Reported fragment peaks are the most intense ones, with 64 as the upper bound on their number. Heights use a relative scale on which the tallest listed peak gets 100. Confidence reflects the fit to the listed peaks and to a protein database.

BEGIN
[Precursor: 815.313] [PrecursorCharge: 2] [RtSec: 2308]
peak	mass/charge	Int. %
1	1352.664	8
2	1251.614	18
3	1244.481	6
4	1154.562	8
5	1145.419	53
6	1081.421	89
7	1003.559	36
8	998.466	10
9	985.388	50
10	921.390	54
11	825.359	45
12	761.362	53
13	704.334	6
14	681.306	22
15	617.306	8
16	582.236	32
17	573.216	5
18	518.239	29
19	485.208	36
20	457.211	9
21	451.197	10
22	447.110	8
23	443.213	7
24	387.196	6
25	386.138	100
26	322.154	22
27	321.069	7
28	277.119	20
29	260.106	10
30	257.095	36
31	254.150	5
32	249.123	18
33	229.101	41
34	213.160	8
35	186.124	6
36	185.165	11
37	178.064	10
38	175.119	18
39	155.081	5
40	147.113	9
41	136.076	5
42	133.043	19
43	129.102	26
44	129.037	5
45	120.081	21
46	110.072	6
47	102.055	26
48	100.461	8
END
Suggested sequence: C[+39.9949]IEVC[+57.0215]C[+57.0215]GSVMEM[+15.9949]R, probability 0.75
Observed mass: 1628.611 Da
Matched peaks: 102.055: imm(E), 133.043: imm(C(cam)), 175.119: y1, 229.101: a2, 257.095: b2, 260.106: internal VC[+57.0215], 321.069: internal C[+57.0215]C[+57.0215], 322.154: y2, 386.138: b3, 387.196: y3-CH4SO, 451.197: y3, 457.211: a4, 485.208: b4, 518.239: y4-CH4SO, 573.216: y9++, 582.236: y4, 617.306: y5-CH4SO, 681.306: y5, 704.334: y6-CH4SO, 761.362: y7-CH4SO, 825.359: y7, 921.390: y8-CH4SO, 985.388: y8, 1081.421: y9-CH4SO, 1145.419: y9, 1244.481: y10

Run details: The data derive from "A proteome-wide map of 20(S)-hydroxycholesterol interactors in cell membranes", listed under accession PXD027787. Sample origin: Mus musculus. Recorded for this sample: strain: NIH3T3; material: cell lysate; extract: biotinylated 20(S)-hydroxycholesterol probe pulldown. Protease used: trypsin. Acquired with HCD fragmentation.